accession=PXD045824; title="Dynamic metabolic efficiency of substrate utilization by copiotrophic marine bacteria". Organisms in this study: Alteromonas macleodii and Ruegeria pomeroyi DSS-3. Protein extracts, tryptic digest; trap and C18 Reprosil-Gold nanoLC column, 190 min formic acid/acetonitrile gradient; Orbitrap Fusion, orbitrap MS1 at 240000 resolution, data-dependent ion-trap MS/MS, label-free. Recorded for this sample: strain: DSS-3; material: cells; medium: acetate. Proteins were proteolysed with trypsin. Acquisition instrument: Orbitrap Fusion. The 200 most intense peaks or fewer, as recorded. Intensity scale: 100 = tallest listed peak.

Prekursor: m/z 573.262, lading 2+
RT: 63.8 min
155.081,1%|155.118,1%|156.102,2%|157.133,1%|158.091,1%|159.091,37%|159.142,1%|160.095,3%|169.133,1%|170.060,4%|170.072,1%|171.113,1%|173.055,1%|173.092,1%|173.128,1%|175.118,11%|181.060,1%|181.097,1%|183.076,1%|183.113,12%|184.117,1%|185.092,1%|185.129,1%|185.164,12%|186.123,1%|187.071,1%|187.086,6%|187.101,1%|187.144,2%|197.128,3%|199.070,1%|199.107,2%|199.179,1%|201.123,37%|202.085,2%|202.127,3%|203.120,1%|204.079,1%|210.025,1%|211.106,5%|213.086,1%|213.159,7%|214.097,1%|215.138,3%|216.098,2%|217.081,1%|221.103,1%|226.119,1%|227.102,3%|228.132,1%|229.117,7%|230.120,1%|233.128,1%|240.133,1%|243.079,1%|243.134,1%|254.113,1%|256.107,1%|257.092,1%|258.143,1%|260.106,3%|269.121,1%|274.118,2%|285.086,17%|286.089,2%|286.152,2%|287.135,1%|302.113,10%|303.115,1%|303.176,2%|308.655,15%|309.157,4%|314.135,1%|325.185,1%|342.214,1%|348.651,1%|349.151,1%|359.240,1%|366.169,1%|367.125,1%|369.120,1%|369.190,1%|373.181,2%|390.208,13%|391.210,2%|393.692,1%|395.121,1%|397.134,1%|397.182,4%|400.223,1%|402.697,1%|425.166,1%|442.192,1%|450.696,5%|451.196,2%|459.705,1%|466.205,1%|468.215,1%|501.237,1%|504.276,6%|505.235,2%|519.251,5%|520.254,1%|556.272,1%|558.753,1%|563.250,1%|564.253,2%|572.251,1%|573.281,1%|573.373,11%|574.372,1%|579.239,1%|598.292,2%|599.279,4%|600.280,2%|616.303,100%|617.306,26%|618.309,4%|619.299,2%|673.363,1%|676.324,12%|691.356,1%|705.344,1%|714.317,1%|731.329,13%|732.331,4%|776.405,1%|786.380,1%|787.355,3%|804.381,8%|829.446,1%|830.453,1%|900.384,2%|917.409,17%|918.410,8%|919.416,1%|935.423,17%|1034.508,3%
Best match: EVWDPESQR (firm)
Modifications: none; Calculated monoisotopic mass: 1144.5149 Da; Bonds covered: 7 of 8; Protein match: Acetolactate synthase, catabolic, putative (SPO2885, Q5LPG3); Position in protein: 289-297
Marked peaks: y1-NH3 (158.09); imm W (159.09); imm W isotope (160.10); y1 (175.12); internal DP-CO (185.09); internal ES-H2O (199.07); internal PE-CO (199.11); a2 (201.12); a2 isotope (202.13); b2-H2O (211.11); internal DP (213.09); internal SQ (216.10); internal ES (217.08); internal PE (227.10); b2 (229.12); b2 isotope (230.12); internal WD-CO (274.12); y2-NH3 (286.15); internal WD (302.11); internal WD isotope (303.12); y2 (303.18); y5^2+ (308.66); y5^2+ isotope (309.16); internal PES (314.14); y6^2+ (366.17); y3-NH3 (373.18); y3 (390.21); y3 isotope (391.21); b3-H2O (397.18); internal PESQ (442.19); y7-NH3^2+ (450.70); y7-NH3^2+ isotope (451.20); y4-H2O (501.24); y4 (519.25); y4 isotope (520.25); precursor-H2O^2+ (564.25); y5-H2O (598.29); y5-NH3 (599.28); y5-NH3 isotope (600.28); y5 (616.30); y5 isotope (617.31); y5 2nd isotope (618.31); y6 (731.33); y6 isotope (732.33); y7-NH3 (900.38); y7 (917.41); y7 isotope (918.41); y7 2nd isotope (919.42)